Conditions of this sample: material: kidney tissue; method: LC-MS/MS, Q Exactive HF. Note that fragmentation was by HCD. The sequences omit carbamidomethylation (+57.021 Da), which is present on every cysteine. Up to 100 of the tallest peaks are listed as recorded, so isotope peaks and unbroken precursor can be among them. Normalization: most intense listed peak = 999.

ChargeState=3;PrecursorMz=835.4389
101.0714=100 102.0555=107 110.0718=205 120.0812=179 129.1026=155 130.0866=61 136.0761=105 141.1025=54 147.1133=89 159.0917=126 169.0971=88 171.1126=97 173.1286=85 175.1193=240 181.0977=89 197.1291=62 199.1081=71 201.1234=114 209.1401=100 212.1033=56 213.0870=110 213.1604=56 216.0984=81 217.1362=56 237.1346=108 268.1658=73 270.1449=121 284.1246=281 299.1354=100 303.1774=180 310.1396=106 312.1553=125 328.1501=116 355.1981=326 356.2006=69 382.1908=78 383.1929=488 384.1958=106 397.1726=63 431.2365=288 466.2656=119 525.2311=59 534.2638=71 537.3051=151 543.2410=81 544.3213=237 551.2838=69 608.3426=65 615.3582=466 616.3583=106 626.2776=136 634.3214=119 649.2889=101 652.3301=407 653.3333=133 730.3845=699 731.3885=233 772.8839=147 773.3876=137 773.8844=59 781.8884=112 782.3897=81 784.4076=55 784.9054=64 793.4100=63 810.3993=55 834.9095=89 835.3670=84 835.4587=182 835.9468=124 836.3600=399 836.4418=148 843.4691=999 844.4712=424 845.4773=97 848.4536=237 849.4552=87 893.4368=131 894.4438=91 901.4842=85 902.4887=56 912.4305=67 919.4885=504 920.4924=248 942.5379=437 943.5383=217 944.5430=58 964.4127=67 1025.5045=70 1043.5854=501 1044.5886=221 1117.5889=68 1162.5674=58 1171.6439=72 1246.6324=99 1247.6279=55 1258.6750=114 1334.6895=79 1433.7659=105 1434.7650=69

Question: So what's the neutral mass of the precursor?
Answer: That works out to 2503.295 Da: (m/z − 1.00728) × 3.

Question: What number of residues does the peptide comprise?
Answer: 24 residues in total.

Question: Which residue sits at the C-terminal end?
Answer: Arginine, written R.

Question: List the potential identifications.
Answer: APDVPATPVAPTESQTVLDALQQR
ID confidence: very strong, 99%

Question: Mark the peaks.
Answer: 101.0714 is Q immonium | 102.0555 is E immonium | 141.1025 is a2 | 169.0971 is b2 | 171.1126 is int(VA) | 173.1286 is int(TV-CO) | 175.1193 is y1 | 181.0977 is int(TP-H2O) | 197.1291 is int(VP) | 199.1081 is int(TP) | 201.1234 is int(TV) | 213.0870 is int(PD) | 213.1604 is int(VL) | 216.0984 is int(SQ) | 268.1658 is int(VPA) | 270.1449 is int(PAT) | 284.1246 is b3 | 303.1774 is y2 | 310.1396 is int(PTE-H2O) | 312.1553 is int(PDV) | 328.1501 is int(PTE) | 355.1981 is a4 | 356.2006 is a4 M+1 | 383.1929 is b4 | 384.1958 is b4 M+1 | 431.2365 is y3 | 466.2656 is int(PATPV) | 537.3051 is int(PATPVA) | 543.2410 is int(PTESQ) | 544.3213 is y4 | 551.2838 is b6 | 615.3582 is y5 | 616.3583 is y5 M+1 | 634.3214 is b7-H2O | 652.3301 is b7 | 653.3333 is b7 M+1 | 730.3845 is y6 | 731.3885 is y6 M+1 | 784.4076 is y14-H2O 2+ | 784.9054 is y14-NH3 2+ | 793.4100 is y14 2+ | 843.4691 is y7 | 844.4712 is y7 M+1 | 845.4773 is y7 M+2 | 848.4536 is b9 | 849.4552 is b9 M+1 | 901.4842 is b10-H2O | 902.4887 is b10-H2O M+1 | 919.4885 is b10 | 920.4924 is b10 M+1 | 942.5379 is y8 | 943.5383 is y8 M+1 | 944.5430 is y8 M+2 | 1043.5854 is y9 | 1044.5886 is y9 M+1 | 1117.5889 is b12 | 1171.6439 is y10 | 1246.6324 is b13 | 1247.6279 is b13 M+1 | 1258.6750 is y11

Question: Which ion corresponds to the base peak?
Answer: That's y7 at m/z 843.4691, in other words the last 7 residues (LDALQQR), charge 1+.

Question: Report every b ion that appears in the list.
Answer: b2, b3, b4, b6, b7, b9, b10, b12 and b13.

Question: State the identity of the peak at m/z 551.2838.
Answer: The peak at m/z 551.2838 is the ion b6, which here means the first 6 residues (APDVPA), charge 1+.

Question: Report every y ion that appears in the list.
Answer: y1, y2, y3, y4, y5, y6, y7, y8, y9, y10, y11 and y14.